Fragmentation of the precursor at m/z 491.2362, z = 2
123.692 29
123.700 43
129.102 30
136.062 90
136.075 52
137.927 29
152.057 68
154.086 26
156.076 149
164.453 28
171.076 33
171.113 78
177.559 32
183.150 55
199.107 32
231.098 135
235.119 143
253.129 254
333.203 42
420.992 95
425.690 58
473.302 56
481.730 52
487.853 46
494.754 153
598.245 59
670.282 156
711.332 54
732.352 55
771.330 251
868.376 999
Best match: IPTDNSTPH
Est. probability: 99%
Close rivals: -
Elemental formula: C41H64N12O16; Calculated monoisotopic mass: 980.4563 Da; Error: +1.6 ppm; Intensity explained: 66%; Bonds covered: 5 of 8; Protein: ASNSD1 upstream open reading frame protein (ASDURF, L0R819)
Explained peaks: 156.076 y_1, 171.113 internal PT-CO, 183.150 a_2, 199.107 internal PT, 235.119 y_2-H2O, 253.129 y_2, 425.690 y_8-H2O²⁺, 670.282 y_6, 711.332 b_7-H2O, 771.330 y_7, 868.376 y_8

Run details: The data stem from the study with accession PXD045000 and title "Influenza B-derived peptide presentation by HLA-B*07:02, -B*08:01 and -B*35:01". Derived from Homo sapiens. Recorded for this sample: strain: C1R.B*35:01; material: B-lymphoblastoid cells; genotype: transfected with HLA-B*35:01; treatment: uninfected; extract: HLA class I peptides immunopurified with W6/32 antibody; fraction: pool 5. Sample preparation did not include digestion with a protease. The instrument was Q Exactive.